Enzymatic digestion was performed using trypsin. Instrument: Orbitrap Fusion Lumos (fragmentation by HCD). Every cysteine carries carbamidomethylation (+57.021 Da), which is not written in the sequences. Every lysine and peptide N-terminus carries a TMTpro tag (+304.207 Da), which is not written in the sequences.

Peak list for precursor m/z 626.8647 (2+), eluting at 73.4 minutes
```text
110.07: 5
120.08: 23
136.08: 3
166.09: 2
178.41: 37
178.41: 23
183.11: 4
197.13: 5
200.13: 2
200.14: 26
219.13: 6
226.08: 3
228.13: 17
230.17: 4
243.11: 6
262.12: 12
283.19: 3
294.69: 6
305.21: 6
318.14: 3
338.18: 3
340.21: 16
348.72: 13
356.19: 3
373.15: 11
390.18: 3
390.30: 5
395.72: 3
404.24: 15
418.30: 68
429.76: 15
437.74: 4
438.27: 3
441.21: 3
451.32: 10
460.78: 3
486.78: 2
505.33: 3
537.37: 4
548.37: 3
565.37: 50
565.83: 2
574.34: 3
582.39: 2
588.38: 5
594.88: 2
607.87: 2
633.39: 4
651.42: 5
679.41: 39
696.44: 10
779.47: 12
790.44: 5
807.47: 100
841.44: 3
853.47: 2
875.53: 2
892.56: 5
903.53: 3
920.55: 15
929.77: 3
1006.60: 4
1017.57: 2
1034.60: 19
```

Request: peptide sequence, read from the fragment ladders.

For precursor m/z 626.8647 and charge 2+: neutral mass 1251.715 Da.

The b series goes from the N-terminus, and its starting value is a proton (1.007):
b1 418.30: +417.29 = L/I with the terminal +304.21
b2 565.37: +147.07 = F
b3 679.41: +114.04 = N
b4 807.47: +128.06 = Q
b5 920.55: +113.08 = L/I
b6 1034.60: +114.05 = N
What is left from the last b ion to MH+ less water: 200.11 = possibly L/I + S, or T + V (order not shown)

That gives LFNQLN[gap 200.11]; these steps do not settle the rest. Mass does not tell L from I, so L stands for either.

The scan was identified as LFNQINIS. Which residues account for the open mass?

The gap of 200.11 is IS, calculated 200.116.
Its calculated mass is 1251.715 Da, and the precursor gives 1251.715.

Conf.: fairly confident, 95%
Labelled peaks:
- imm(F), 120.08
- int. IN-CO, 200.14
- y2, 219.13
- int. IN, 228.13
- int. NQ, 243.11
- int. FN, 262.12
- whole tag, 305.21
- int. NQI, 356.19
- int. FNQ, 390.18
- a1, 390.30
- b1, 418.30
- a2, 537.37
- b2, 565.37
- a3, 651.42
- b3, 679.41
- a4, 779.47
- b4-NH3, 790.44
- b4, 807.47
- a5, 892.56
- b5-NH3, 903.53
- b5, 920.55
- a6, 1006.60
- b6-NH3, 1017.57
- b6, 1034.60